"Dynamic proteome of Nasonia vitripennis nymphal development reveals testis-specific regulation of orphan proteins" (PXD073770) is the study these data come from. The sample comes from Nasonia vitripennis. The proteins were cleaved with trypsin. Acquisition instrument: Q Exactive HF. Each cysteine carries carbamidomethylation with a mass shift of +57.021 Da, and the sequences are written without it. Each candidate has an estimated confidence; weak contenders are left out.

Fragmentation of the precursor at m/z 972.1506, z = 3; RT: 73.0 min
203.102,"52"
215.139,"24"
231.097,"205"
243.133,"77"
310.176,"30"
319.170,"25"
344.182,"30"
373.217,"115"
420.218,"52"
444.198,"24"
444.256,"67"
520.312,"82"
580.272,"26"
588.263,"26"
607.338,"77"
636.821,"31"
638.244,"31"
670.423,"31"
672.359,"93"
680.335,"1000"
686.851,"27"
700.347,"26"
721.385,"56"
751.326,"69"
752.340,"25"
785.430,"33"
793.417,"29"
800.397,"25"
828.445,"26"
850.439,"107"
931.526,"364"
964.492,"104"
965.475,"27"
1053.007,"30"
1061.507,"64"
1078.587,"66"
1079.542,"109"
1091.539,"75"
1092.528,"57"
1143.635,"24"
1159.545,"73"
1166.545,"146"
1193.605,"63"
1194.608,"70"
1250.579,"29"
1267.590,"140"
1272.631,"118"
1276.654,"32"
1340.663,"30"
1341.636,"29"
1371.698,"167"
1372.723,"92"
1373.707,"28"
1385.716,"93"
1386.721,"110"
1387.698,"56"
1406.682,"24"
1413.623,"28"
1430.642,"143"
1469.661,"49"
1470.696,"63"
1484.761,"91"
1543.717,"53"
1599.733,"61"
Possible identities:
* ELETAGVKDDTLVIYTSDNGIPYTSGR [firm, 98%]
Mods: none | Theoretical neutral mass: 2913.4244 Da | Matched intensity: 55% | Bond coverage: 15 of 26 | From protein: N-sulfoglucosamine sulfohydrolase (100119668, A0A7M7GF08) | Protein positions: 259-285 | Taxon: Nasonia vitripennis
Fragment matches: y6 680.34; internal ET 231.10; b13 1371.70; y11 1166.55; y13 1430.64; y12 1267.59; b12 1272.63; y8 850.44; y9 964.49; b14 1484.76; b2 243.13; b11 1159.55; b20++ 1061.51; y14 1543.72; y4 420.22; internal ET-CO 203.10; b12++ 636.82; a3 344.18; b20-NH3++ 1053.01; y12-NH3 1250.58; y7 793.42; y13-NH3 1413.62; b11++ 580.27; b8 828.45; b7 700.35; y3 319.17; a2 215.14
Probably co-isolated: IDTNINECQALILAPTR (2+, m/z 971.51): y3 373.22; y4 444.26; y6 670.42; y12 1385.72